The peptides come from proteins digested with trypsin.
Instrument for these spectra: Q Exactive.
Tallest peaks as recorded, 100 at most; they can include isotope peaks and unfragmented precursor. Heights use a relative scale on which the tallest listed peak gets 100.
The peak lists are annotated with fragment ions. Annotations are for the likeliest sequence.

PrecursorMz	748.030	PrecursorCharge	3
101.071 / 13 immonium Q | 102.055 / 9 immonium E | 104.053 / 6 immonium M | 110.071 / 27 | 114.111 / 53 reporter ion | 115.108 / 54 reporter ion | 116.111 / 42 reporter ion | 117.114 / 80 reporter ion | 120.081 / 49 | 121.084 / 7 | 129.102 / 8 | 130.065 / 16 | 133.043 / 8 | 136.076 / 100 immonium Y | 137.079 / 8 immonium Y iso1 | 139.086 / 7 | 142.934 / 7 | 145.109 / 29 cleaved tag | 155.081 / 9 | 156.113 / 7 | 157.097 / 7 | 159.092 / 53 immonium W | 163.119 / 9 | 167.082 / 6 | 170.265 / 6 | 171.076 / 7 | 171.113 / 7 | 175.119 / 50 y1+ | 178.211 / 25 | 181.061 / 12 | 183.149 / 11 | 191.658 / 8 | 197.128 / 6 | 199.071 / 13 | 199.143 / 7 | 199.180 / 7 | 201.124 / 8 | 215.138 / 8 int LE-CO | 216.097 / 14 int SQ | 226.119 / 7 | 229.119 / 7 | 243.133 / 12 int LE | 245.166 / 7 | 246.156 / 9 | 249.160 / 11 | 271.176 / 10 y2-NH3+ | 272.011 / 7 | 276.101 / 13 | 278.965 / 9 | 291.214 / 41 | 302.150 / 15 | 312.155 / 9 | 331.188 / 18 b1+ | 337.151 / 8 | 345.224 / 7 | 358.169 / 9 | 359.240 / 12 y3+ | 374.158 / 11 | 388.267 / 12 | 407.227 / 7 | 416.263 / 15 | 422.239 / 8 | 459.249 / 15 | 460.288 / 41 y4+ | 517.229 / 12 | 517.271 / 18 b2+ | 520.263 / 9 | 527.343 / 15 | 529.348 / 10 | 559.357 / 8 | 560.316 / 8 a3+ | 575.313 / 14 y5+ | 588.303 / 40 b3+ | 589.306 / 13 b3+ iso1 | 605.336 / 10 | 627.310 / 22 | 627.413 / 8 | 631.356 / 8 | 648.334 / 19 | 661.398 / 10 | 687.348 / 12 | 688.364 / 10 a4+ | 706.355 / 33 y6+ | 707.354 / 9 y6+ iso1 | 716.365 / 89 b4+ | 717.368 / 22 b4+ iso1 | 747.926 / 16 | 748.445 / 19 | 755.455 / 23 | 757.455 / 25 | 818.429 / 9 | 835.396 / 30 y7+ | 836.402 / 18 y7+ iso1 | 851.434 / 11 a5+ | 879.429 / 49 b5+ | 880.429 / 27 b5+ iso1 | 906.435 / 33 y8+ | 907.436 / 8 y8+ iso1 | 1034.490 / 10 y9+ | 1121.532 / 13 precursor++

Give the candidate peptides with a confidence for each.
1. (itraq4)-WWAQYLESQAEMDTALR, 99%